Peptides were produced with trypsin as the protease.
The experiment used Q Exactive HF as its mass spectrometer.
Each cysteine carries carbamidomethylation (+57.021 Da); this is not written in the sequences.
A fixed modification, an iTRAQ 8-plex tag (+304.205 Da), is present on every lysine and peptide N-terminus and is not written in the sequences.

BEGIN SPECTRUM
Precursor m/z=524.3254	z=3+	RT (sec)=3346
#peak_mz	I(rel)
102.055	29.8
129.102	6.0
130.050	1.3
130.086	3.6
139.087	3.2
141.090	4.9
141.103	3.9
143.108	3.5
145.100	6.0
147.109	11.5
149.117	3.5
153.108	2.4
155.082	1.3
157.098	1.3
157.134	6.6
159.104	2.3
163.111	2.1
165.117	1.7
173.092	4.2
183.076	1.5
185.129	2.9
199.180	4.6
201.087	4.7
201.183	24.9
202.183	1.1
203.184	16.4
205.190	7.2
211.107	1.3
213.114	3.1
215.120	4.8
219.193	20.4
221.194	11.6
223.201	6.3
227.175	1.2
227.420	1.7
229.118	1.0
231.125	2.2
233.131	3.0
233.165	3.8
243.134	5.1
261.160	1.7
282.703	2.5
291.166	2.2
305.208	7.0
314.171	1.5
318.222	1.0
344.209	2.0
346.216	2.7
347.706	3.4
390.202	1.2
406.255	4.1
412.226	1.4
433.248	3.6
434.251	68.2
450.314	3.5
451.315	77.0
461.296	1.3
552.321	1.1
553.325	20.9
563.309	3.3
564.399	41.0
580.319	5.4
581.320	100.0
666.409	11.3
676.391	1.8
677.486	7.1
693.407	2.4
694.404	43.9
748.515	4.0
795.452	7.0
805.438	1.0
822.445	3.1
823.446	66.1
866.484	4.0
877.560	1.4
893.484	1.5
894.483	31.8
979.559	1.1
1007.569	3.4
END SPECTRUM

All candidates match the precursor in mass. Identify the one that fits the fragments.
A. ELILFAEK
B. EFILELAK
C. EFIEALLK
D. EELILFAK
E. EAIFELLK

C fits best.

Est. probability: 99%
Fragment ions: 102.055 imm. E, 157.134 int AL-CO, 173.092 int EA-CO, 183.076 int EA-H2O, 185.129 int AL, 199.180 int LL-CO, 201.087 int EA, 227.175 int LL, 233.165 int FI-CO, 243.134 int IE, 261.160 int FI, 282.703 y2²⁺, 305.208 whole tag, 314.171 int IEA, 390.202 int FIE, 406.255 a1, 434.251 b1, 451.315 y1, 553.325 a2, 563.309 b2-H2O, 564.399 y2, 581.320 b2, 666.409 a3, 676.391 b3-H2O, 677.486 y3, 694.404 b3, 748.515 y4, 795.452 a4, 805.438 b4-H2O, 823.446 b4, 866.484 a5, 877.560 y5, 894.483 b5, 1007.569 b6